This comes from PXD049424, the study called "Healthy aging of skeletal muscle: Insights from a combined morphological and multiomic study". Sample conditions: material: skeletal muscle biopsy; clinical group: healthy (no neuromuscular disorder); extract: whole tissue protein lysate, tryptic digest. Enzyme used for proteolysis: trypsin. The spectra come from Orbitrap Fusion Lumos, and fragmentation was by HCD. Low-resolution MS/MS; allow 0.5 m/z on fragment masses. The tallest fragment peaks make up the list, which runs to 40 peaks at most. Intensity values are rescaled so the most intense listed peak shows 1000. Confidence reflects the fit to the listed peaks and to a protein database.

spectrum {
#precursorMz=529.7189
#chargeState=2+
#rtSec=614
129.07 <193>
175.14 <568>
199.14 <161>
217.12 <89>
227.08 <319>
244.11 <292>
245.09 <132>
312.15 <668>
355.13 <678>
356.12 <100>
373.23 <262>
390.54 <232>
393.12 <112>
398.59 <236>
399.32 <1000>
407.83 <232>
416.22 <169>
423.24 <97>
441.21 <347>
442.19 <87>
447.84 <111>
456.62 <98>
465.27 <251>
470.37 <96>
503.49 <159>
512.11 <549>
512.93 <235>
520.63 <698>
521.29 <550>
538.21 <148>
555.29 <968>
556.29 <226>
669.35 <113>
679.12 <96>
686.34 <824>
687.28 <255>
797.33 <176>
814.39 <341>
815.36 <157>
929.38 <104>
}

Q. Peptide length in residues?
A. It has 8 residues.

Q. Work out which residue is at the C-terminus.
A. Arginine, i.e. R.

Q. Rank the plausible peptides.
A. {"EDQMNEHR": "99%"}

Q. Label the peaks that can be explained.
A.
175.14 → y1
312.15 → y2
441.21 → y3
555.29 → y4
686.34 → y5
814.39 → y6
407.83 → y6^2
929.38 → y7
465.27 → y7^2
245.09 → b2
373.23 → b3
423.24 → y3-H2O
669.35 → y5-NH3
797.33 → y6-NH3
227.08 → b2-H2O
355.13 → b3-H2O
217.12 → a2
520.63 → precursor-H2O^2
442.19 → y3+i
556.29 → y4+i
687.28 → y5+i
815.36 → y6+i